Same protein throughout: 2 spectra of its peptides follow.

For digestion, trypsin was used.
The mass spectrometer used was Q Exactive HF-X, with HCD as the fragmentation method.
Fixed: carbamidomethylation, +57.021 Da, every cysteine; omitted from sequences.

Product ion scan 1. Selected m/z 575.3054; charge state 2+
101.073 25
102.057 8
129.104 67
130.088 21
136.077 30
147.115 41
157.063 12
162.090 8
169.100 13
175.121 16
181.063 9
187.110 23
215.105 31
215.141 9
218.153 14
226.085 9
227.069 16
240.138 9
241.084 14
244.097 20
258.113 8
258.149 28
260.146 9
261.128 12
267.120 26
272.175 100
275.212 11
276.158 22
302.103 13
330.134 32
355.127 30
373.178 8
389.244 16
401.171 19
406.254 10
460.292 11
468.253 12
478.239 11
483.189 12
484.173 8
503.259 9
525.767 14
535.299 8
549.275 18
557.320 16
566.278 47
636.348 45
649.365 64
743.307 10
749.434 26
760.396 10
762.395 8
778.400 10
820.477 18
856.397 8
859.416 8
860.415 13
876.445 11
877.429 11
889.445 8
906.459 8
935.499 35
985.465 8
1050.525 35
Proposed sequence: VDDAITEMKK (99%)
Explained peaks: [(102.057, "imm E"), (129.104, "y1-18"), (130.088, "y1-17"), (147.115, "y1"), (187.110, "a2"), (215.105, "b2"), (275.212, "y2"), (302.103, "int. DDA"), (330.134, "b3"), (373.178, "a4"), (401.171, "b4"), (406.254, "y3"), (468.253, "y8^2+"), (525.767, "y9^2+"), (535.299, "y4"), (636.348, "y5"), (749.434, "y6"), (820.477, "y7"), (935.499, "y8"), (1050.525, "y9")]

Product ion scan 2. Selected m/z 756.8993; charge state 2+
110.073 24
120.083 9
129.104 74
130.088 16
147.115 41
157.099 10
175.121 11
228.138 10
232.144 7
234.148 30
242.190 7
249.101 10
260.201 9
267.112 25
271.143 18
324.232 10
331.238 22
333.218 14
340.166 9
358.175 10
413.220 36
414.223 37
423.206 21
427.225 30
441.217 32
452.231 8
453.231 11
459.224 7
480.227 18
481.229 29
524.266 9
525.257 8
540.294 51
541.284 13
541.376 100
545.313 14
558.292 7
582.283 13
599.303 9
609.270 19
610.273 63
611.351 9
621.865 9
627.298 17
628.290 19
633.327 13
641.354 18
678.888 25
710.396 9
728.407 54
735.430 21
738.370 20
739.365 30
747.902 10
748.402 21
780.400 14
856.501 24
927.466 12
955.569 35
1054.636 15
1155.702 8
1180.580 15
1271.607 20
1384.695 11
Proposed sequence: KLSEQFFGGADVSK (99%)
Explained peaks: [(120.083, "imm F"), (129.104, "y1-18"), (130.088, "y1-17"), (147.115, "y1"), (234.148, "y2"), (242.190, "b2"), (333.218, "y3"), (558.292, "y6-18"), (582.283, "b11-17^2+"), (627.298, "y12-18^2+"), (633.327, "y7"), (780.400, "y8"), (927.466, "y9"), (1180.580, "b11"), (1271.607, "y12"), (1384.695, "y13")]

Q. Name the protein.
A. Transporter substrate-binding domain-containing protein (RAK27_02715, A0AAW9K2A5, Carnobacterium maltaromaticum).

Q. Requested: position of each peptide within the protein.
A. VDDAITEMKK (249-258), KLSEQFFGGADVSK (264-277).

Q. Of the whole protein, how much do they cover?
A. 8% of the protein: 24 of 290 residues.